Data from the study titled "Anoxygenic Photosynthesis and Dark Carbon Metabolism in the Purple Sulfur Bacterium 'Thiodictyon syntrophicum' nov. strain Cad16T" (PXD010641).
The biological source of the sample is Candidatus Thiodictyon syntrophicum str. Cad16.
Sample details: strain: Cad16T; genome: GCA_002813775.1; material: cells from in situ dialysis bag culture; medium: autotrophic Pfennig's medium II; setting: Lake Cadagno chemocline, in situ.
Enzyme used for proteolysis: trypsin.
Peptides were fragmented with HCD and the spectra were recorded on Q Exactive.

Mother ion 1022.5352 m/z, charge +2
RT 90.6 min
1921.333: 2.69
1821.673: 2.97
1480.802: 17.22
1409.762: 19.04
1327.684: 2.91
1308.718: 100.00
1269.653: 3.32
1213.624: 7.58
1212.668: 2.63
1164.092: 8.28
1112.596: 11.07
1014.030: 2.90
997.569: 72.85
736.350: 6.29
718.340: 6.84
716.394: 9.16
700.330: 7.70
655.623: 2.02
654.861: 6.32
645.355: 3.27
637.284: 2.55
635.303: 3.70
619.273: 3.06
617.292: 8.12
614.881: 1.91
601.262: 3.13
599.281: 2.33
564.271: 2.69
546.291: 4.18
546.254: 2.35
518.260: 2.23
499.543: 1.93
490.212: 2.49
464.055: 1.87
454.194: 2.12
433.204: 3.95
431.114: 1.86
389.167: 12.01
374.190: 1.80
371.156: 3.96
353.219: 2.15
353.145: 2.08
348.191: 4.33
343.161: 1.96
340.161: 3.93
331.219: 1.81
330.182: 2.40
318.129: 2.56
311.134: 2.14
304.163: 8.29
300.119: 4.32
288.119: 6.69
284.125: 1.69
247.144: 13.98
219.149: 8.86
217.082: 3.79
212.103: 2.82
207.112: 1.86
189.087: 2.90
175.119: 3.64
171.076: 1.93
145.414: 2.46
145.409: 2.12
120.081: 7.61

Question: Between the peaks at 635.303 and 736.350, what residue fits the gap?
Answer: Peak-to-peak difference 101.047; matches threonine (T), residue mass 101.048.

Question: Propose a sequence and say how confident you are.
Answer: FVTSEATPVDPLAAVIEER
Confidence in the match: very high

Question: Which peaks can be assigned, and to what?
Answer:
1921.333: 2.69 [n/a]
1821.673: 2.97 [n/a]
1480.802: 17.22 [y14]
1409.762: 19.04 [y13]
1327.684: 2.91 [n/a]
1308.718: 100.00 [y12]
1269.653: 3.32 [n/a]
1213.624: 7.58 [n/a]
1212.668: 2.63 [n/a]
1164.092: 8.28 [n/a]
1112.596: 11.07 [y10]
1014.030: 2.90 [n/a]
997.569: 72.85 [y9]
736.350: 6.29 [b7]
718.340: 6.84 [b7-H2O]
716.394: 9.16 [y6]
700.330: 7.70 [n/a]
655.623: 2.02 [n/a]
654.861: 6.32 [y12²⁺]
645.355: 3.27 [y5]
637.284: 2.55 [n/a]
635.303: 3.70 [b6]
619.273: 3.06 [n/a]
617.292: 8.12 [b6-H2O]
614.881: 1.91 [n/a]
601.262: 3.13 [n/a]
599.281: 2.33 [n/a]
564.271: 2.69 [b5]
546.291: 4.18 [y4]
546.254: 2.35 [b5-H2O]
518.260: 2.23 [n/a]
499.543: 1.93 [n/a]
490.212: 2.49 [n/a]
464.055: 1.87 [n/a]
454.194: 2.12 [n/a]
433.204: 3.95 [y3]
431.114: 1.86 [n/a]
389.167: 12.01 [int. TSEA]
374.190: 1.80 [n/a]
371.156: 3.96 [n/a]
353.219: 2.15 [int. PLAA]
353.145: 2.08 [n/a]
348.191: 4.33 [b3]
343.161: 1.96 [n/a]
340.161: 3.93 [n/a]
331.219: 1.81 [n/a]
330.182: 2.40 [b3-H2O]
318.129: 2.56 [int. TSE]
311.134: 2.14 [n/a]
304.163: 8.29 [y2]
300.119: 4.32 [int. TSE-H2O]
288.119: 6.69 [int. SEA]
284.125: 1.69 [n/a]
247.144: 13.98 [b2]
219.149: 8.86 [a2]
217.082: 3.79 [int. SE]
212.103: 2.82 [n/a]
207.112: 1.86 [n/a]
189.087: 2.90 [int. TS]
175.119: 3.64 [y1]
171.076: 1.93 [int. TS-H2O]
145.414: 2.46 [n/a]
145.409: 2.12 [n/a]
120.081: 7.61 [immonium F]

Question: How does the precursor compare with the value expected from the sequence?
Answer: Using the theoretical m/z of 1022.5335, one obtains an error of +1.7 ppm.

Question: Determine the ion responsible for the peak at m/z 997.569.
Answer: m/z 997.569 is labelled y9, which refers to the last 9 residues (PLAAVIEER), charge 1+.